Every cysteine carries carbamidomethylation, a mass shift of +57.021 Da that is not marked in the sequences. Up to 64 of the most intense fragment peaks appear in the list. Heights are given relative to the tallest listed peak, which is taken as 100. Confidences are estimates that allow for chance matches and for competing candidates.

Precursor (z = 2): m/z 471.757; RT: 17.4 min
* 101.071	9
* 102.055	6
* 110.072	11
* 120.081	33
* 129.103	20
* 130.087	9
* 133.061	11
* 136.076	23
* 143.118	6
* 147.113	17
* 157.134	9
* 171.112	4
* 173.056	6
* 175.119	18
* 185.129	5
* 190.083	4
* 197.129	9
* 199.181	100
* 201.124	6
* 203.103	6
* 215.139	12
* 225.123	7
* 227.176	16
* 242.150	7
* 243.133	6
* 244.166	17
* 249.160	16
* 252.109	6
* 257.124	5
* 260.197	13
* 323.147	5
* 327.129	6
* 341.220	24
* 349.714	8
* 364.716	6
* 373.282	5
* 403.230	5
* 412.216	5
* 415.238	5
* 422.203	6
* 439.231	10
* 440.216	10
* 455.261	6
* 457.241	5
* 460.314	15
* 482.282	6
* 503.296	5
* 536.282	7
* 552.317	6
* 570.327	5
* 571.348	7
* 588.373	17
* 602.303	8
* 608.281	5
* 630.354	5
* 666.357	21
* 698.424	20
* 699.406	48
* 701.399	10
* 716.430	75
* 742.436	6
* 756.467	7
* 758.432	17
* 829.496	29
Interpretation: YLYLSQR
Certainty: 90%
Could also be: -
Mods: none
Calculated monoisotopic mass: 941.4971 Da
Cleavages seen: 3 of 6
Protein: General secretion pathway protein A (VC_2445, Q9KPC7)
Residues: 21-27
Neutral mass: 941.499 Da
Order not shown by the fragments: Y1-L2, L4-Q6
Annotated peaks: 136.076 -> imm. Y; 666.357 -> y5; 175.119 -> y1; 249.160 -> a2; 440.216 -> b3; 101.071 -> imm. Q; 422.203 -> b3-H2O; 412.216 -> a3; 503.296 -> y4
Probably mixed in: LIQQSILK (2+), giving 147.113 -> y1; 227.176 -> b2; 260.197 -> y2; 373.282 -> y3; 460.314 -> y4; 570.327 -> b5; 588.373 -> y5; 716.430 -> y6

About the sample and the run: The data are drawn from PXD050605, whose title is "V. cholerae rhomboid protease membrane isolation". This one is from Vibrio cholerae O1 biovar El Tor str. N16961. Protein digestion was performed with trypsin. Spectra were acquired on Orbitrap Fusion Lumos.